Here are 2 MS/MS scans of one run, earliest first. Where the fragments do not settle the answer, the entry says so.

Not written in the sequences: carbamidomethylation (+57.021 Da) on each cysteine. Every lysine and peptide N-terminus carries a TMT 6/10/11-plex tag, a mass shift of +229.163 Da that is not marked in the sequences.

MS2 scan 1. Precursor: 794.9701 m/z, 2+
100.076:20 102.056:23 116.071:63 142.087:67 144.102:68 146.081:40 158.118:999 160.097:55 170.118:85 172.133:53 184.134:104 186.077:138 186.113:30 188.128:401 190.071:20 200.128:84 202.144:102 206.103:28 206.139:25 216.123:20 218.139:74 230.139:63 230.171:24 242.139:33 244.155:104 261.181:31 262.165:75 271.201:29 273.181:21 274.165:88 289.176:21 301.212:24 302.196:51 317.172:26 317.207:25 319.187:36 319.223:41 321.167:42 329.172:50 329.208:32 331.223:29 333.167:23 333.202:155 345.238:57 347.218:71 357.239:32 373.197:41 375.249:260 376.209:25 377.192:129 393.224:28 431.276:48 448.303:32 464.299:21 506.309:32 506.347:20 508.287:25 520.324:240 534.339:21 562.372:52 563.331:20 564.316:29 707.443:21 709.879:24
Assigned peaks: no assignments
Suggested sequence: not identified

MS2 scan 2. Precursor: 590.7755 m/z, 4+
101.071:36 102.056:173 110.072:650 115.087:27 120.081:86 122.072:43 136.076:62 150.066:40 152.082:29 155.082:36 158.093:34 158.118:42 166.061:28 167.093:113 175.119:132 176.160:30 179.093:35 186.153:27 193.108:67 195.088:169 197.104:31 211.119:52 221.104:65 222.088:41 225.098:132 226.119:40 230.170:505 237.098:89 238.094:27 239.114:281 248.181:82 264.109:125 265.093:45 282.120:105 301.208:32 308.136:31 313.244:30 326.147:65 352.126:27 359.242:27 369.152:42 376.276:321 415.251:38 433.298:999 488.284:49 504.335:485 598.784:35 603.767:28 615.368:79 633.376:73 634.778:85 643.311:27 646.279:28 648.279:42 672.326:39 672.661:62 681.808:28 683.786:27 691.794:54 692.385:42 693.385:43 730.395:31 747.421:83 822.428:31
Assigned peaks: no assignments
Suggested sequence: unknown

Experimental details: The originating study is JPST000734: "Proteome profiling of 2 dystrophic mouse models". The sample comes from Mus musculus. The sample: strain: C57BL/6 background; material: tibialis anterior muscle; health: mixed: healthy and Duchenne muscular dystrophy models; time: 16 weeks of age; multiplexed genotypes: wild type, mdx, mdx52 (3 mice each); fraction: IEF fraction 46. Peptides were produced with trypsin as the protease. Peptides were fragmented with HCD and the spectra were recorded on Q Exactive.